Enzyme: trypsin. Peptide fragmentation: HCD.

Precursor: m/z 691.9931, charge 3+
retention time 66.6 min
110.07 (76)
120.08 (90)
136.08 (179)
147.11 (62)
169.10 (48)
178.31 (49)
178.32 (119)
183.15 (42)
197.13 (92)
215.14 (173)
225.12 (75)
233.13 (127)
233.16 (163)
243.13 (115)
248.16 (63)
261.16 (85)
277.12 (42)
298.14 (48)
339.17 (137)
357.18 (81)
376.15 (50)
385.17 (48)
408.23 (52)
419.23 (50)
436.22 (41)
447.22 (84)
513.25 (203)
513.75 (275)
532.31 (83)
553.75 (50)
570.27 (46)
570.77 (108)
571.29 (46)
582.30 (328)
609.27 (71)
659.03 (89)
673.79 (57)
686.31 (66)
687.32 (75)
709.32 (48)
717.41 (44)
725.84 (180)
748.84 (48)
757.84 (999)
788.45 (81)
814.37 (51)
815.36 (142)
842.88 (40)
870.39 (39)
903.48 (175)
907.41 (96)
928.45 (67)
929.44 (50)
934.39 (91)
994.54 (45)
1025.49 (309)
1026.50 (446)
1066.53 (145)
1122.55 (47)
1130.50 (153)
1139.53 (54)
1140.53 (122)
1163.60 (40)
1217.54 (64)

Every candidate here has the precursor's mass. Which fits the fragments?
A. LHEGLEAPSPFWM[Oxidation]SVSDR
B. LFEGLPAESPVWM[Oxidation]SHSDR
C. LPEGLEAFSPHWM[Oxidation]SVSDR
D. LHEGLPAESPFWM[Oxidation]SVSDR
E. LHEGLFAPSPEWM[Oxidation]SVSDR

B, that is, LFEGLPAESPVWM[Oxidation]SHSDR. In terms of matched b and y ions, the counts are 2 for A, 12 for B, 3 for C, 2 for D and 0 for E.

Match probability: 99%
Assigned peaks:
110.07: immonium H
120.08: immonium F
233.16: a2
261.16: b2
298.14: internal PAE
385.17: internal PAES
419.23: a4
447.22: b4
609.27: y10^2
673.79: y11^2
686.31: p-NH3^3
709.32: y12^2
725.84: y13-CH4SO^2
748.84: y13-H2O^2
757.84: y13^2
814.37: y14^2
842.88: y15^2
870.39: y7-CH4SO
907.41: y16^2
934.39: y7
1130.50: y9
1217.54: y10